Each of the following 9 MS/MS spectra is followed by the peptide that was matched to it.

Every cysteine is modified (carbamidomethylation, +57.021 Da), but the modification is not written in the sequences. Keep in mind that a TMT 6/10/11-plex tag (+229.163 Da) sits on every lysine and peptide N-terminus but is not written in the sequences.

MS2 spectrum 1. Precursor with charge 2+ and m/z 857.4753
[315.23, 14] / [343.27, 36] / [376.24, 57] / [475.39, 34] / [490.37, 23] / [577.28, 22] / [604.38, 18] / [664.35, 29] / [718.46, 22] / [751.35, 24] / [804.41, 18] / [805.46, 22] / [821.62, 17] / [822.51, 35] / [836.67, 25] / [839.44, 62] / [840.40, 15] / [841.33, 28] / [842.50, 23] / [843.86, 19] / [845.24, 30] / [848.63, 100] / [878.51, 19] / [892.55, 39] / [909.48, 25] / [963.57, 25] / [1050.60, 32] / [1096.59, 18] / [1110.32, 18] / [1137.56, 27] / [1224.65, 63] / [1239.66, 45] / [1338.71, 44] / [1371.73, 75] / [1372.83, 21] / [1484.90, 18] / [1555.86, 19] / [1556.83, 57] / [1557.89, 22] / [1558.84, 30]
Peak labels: [(315.23, "a1"), (343.27, "b1"), (376.24, "y1"), (475.39, "y2"), (490.37, "b2"), (577.28, "b3"), (604.38, "y3"), (664.35, "b4"), (718.46, "y4"), (751.35, "b5"), (804.41, "b6-H2O"), (805.46, "y5"), (822.51, "b6"), (848.63, "p-H2O++"), (892.55, "y6"), (909.48, "b7"), (963.57, "y7"), (1050.60, "y8"), (1137.56, "y9"), (1224.65, "y10"), (1239.66, "b10"), (1338.71, "b11"), (1371.73, "y11"), (1372.83, "y11 isotope")]
Proposed peptide: LFSSSASSNEVK
Certainty: 99%
Not ruled out: -
Explained intensity: 67%; Species: Homo sapiens

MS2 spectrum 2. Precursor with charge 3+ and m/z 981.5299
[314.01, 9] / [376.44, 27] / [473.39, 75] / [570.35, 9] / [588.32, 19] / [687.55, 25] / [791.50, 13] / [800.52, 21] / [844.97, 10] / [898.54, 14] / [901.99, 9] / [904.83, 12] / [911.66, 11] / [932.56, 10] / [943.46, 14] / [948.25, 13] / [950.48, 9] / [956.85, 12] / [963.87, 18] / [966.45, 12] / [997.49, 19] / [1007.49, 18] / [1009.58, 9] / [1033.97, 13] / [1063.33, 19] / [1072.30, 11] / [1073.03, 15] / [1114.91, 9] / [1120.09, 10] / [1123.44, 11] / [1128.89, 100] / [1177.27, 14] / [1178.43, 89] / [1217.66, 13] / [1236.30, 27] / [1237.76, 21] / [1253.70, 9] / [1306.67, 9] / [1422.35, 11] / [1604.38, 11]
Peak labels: [(376.44, "y1"), (473.39, "y2"), (570.35, "y3-H2O"), (588.32, "y3"), (687.55, "y4"), (791.50, "b12++"), (800.52, "y5"), (898.54, "b6"), (901.99, "y14++"), (997.49, "b16-H2O++"), (1009.58, "b7-NH3"), (1063.33, "b17-H2O++"), (1072.30, "b17++"), (1128.89, "b18++"), (1178.43, "b19++"), (1236.30, "y20++"), (1253.70, "b9")]
Proposed peptide: ELEALIQNLDNVVEDSMLVDPK
Certainty: 90%
Not ruled out: -
Explained intensity: 63%; Species: Homo sapiens

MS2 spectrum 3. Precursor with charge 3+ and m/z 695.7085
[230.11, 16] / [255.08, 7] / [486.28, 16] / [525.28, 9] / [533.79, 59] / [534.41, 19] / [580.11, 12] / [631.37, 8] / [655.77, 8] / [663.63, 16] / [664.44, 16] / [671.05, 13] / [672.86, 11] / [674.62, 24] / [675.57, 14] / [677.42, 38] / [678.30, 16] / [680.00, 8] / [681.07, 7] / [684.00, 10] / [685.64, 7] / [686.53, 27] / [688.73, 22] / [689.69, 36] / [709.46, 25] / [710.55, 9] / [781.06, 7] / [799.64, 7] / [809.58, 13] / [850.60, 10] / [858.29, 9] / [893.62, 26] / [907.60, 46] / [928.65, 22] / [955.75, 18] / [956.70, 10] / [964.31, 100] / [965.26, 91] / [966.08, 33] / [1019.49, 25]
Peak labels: [(255.08, "y2-NH3"), (525.28, "y5"), (655.77, "y11++"), (680.00, "b12-H2O++"), (688.73, "b12++"), (709.46, "y7"), (710.55, "y7 isotope"), (781.06, "b14++"), (799.64, "y15++"), (809.58, "b15++"), (858.29, "b16++"), (907.60, "b17++"), (1019.49, "b11")]
Proposed peptide: GGSGGSGSGGEKPSGPVPR
Certainty: 99%
Not ruled out: -
Explained intensity: 22%; Species: Homo sapiens

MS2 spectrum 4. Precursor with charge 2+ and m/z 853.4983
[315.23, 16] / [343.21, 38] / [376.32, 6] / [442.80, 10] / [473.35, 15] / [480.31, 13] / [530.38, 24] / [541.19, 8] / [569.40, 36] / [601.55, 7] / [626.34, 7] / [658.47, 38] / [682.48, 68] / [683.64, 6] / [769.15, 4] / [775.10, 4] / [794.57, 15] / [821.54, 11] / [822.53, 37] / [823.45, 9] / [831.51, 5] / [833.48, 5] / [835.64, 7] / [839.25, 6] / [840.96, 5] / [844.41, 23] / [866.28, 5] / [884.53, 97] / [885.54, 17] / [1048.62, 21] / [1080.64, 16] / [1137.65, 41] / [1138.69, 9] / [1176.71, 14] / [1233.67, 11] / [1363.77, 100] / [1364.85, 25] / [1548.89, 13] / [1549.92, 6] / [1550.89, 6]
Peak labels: [(315.23, "a1"), (343.21, "b1"), (376.32, "y1"), (442.80, "y7++"), (473.35, "y2"), (530.38, "y3"), (569.40, "b3"), (601.55, "y4"), (626.34, "b4"), (658.47, "y5"), (682.48, "y12++"), (794.57, "a6"), (822.53, "b6"), (823.45, "b6 isotope"), (844.41, "p-H2O++"), (884.53, "y7"), (885.54, "y7 isotope"), (1048.62, "b8"), (1080.64, "y9"), (1137.65, "y10"), (1138.69, "y10 isotope"), (1176.71, "b10"), (1233.67, "b11"), (1363.77, "y12"), (1364.85, "y12 isotope")]
Proposed peptide: LPEGPVPEGAGPK
Certainty: 99%
Not ruled out: -
Explained intensity: 87%; Species: Homo sapiens

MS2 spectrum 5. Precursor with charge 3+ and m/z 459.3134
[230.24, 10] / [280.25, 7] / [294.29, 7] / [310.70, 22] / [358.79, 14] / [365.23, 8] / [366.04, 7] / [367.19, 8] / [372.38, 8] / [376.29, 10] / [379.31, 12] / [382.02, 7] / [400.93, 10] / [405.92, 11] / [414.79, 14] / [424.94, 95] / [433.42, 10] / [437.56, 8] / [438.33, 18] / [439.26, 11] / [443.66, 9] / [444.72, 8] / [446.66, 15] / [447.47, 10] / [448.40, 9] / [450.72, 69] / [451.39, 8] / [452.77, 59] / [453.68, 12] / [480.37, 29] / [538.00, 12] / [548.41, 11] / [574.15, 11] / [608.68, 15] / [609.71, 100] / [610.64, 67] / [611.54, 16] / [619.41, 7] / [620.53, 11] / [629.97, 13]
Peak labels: [(294.29, "b1++"), (367.19, "y5++"), (376.29, "y1"), (379.31, "b3++"), (414.79, "b4++"), (548.41, "y3"), (619.41, "y4")]
Proposed peptide: KGLATAK
Certainty: 90%
Not ruled out: -
Explained intensity: 9%; Species: Homo sapiens

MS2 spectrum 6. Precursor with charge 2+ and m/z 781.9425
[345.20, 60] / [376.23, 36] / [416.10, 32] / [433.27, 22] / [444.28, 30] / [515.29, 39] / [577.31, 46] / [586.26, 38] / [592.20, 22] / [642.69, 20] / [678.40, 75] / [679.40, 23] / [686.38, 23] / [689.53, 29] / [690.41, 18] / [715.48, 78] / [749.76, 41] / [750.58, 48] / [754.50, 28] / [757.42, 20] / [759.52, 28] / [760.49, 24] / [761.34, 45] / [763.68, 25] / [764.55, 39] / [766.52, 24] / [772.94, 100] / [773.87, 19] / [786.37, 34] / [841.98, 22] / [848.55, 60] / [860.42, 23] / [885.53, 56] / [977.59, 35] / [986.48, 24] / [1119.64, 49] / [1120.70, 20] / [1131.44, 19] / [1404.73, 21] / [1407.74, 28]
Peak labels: [(345.20, "b1"), (376.23, "y1"), (433.27, "y2"), (444.28, "b2"), (515.29, "b3"), (577.31, "y4"), (586.26, "b4"), (678.40, "y5"), (679.40, "y5 isotope"), (715.48, "b5"), (759.52, "y6-H2O"), (772.94, "p-H2O++"), (786.37, "b6"), (848.55, "y7"), (885.53, "b7"), (977.59, "y8"), (986.48, "b8"), (1119.64, "y10"), (1120.70, "y10 isotope")]
Proposed peptide: DVAAEAVTGSGK
Certainty: 99%
Not ruled out: -
Explained intensity: 60%; Species: Homo sapiens

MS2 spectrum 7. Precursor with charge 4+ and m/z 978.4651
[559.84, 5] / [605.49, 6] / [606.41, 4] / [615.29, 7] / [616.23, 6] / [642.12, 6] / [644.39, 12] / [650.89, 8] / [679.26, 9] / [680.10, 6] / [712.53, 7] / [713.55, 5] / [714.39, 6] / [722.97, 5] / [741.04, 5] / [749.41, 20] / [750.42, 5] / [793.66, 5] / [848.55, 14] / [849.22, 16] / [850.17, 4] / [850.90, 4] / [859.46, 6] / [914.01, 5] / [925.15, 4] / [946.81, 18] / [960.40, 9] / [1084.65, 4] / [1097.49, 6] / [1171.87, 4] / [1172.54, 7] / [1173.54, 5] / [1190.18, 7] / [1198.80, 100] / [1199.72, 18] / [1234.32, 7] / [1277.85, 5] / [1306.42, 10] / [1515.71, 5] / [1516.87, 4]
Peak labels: [(605.49, "y3"), (644.39, "b4"), (650.89, "b11++"), (679.26, "b12++"), (712.53, "y11++"), (859.46, "b6"), (1097.49, "y19-H2O++"), (1172.54, "b9"), (1173.54, "b9 isotope"), (1198.80, "y21++"), (1234.32, "y22++"), (1277.85, "y23++"), (1306.42, "y24++"), (1515.71, "b14"), (1516.87, "b14 isotope")]
Proposed peptide: EEGVSQQGQGAGSAPSGSGSSWVQGDDPSM(ox)SLTQK
Certainty: 90%
Not ruled out: -
Explained intensity: 51%; Species: Homo sapiens

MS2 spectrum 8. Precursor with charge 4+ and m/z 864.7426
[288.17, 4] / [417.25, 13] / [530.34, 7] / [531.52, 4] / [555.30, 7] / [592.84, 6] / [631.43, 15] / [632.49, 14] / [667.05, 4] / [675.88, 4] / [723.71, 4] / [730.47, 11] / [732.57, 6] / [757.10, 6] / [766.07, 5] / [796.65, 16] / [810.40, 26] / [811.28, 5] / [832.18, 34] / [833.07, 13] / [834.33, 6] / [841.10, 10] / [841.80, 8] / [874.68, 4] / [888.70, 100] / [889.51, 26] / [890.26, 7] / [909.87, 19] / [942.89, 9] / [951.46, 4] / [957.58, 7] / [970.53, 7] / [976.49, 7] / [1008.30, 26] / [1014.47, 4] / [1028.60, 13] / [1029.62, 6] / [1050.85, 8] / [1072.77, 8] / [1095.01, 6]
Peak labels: [(288.17, "y2"), (417.25, "y3"), (530.34, "y4"), (631.43, "y5"), (675.88, "b11++"), (730.47, "y6"), (732.57, "b12++"), (796.65, "b13++"), (832.18, "b14++"), (841.10, "y16++"), (888.70, "b15++"), (957.58, "y8"), (1028.60, "y9"), (1029.62, "y9 isotope"), (1072.77, "b19++")]
Proposed peptide: SLAHLALNDVSLQALPGDVGNLANLVTLELR
Certainty: 90%
Not ruled out: -
Explained intensity: 52%; Species: Homo sapiens

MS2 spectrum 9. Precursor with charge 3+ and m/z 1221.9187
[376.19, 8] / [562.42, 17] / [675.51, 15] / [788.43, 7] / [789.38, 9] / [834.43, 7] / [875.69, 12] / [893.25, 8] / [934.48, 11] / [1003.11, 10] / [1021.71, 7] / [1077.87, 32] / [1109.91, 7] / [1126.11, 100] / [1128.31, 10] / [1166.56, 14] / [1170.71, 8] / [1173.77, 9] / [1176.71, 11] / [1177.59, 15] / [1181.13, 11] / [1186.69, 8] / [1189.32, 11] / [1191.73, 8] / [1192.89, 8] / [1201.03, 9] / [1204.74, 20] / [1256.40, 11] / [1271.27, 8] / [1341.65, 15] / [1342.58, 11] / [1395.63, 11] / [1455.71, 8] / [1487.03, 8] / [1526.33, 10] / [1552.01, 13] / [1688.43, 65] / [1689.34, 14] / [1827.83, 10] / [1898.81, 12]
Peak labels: [(376.19, "y1"), (562.42, "y3"), (675.51, "y4"), (788.43, "y5"), (789.38, "b6"), (875.69, "y6"), (1191.73, "b20-H2O++"), (1341.65, "b10"), (1342.58, "b10 isotope"), (1455.71, "b11"), (1552.01, "b26++"), (1827.83, "b14"), (1898.81, "b15")]
Proposed peptide: AGQSSEEEMYNNEEAGPAFEEFLSLIGEK
Certainty: 90%
Not ruled out: -
Explained intensity: 25%; Species: Homo sapiens

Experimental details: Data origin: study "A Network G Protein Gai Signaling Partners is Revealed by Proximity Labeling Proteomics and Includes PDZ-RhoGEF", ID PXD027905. Sample from Homo sapiens. The study used BioID2 proximity labeling in intact cells to find proteins that selectively interact with the GTP-bound (active) form of Gαi1. Biotinylated proteins from cells expressing BioID2-tagged Gαi1 constructs, including a constitutively active mutant, were compared by TMT 10-plex quantitative proteomics. All conditions are multiplexed in one pooled, fractionated sample. The protease used was trypsin. Mass spectrometer Orbitrap Fusion, fragmentation CID. Fragment masses are of low resolution, good to about 0.5 m/z.